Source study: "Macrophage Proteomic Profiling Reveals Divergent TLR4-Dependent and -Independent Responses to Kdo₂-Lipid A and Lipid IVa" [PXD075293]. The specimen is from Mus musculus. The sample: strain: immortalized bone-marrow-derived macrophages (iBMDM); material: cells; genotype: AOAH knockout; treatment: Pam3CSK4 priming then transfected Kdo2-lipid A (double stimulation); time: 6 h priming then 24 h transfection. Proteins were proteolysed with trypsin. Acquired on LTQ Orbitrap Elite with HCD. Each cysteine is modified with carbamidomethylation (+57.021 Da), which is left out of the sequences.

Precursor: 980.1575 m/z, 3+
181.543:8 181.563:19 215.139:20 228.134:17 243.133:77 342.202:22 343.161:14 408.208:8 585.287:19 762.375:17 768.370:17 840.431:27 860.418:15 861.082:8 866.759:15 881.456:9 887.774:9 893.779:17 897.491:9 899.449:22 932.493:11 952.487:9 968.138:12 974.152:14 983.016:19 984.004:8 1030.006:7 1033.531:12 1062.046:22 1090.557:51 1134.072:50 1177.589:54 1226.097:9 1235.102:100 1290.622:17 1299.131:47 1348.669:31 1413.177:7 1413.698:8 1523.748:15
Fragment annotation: 215.14 a2, 228.13 VQ internal, 243.13 b2, 342.20 b3, 343.16 VQD internal, 408.21 y4, 585.29 b5, 762.38 y16^2, 768.37 y8, 840.43 y17^2, 881.46 y9, 899.45 y28^3, 932.49 y19^2, 952.49 y10, 974.15 precursor-H2O^3, 983.02 y20^2, 1033.53 y21^2, 1062.05 y22^2, 1090.56 y23^2, 1134.07 y24^2, 1177.59 y25^2, 1226.10 y26-H2O^2, 1235.10 y26^2, 1290.62 y27-NH3^2, 1299.13 y27^2, 1348.67 y28^2, 1413.18 y29^2, 1523.75 y16
First choice: IEVQDSSGGTTALRPSASTQALSSSVSSSK - high
Chemical formula: C119H204N36O50 | Calculated monoisotopic mass: 2937.4527 Da | Mass error: -0.7 ppm | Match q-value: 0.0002 | From protein: DNA damage-binding protein 1 (Ddb1, Q3U1J4) | Taxon: Mus musculus